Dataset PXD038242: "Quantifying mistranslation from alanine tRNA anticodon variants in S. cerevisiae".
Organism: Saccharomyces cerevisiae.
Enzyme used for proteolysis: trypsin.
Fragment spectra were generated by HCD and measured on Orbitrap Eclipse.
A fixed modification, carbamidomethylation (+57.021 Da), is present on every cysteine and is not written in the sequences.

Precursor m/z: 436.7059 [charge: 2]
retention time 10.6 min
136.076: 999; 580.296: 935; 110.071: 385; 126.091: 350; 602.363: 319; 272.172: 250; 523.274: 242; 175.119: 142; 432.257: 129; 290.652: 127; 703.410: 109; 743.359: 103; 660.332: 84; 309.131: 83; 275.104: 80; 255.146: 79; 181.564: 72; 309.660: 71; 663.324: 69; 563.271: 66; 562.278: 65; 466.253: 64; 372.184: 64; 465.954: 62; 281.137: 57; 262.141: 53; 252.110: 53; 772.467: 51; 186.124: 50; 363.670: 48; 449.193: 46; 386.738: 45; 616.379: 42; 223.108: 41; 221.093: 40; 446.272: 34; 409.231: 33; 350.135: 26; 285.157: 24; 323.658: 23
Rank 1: [+42.0106]-SYGGGHPR
P(correct): 0.90
Chemical formula: C37H53N13O12 | Monoisotopic mass: 871.3937 Da | Error: +4.1 ppm | Matched intensity: 69% | Residues whose order the peaks leave open: none
Interpreted peaks: 175.12 -> y1; 272.17 -> y2; 409.23 -> y3; 466.25 -> y4; 523.27 -> y5; 262.14 -> y5(2+); 580.30 -> y6; 290.65 -> y6(2+); 743.36 -> y7; 372.18 -> y7(2+); 350.14 -> b3; 255.15 -> y2-17; 563.27 -> y6-17; 363.67 -> y7-17(2+); 275.10 -> b2-18; 221.09 -> internal-YG; 252.11 -> internal-GGH; 309.13 -> internal-GGGH; 110.07 -> imm. H; 136.08 -> imm. Y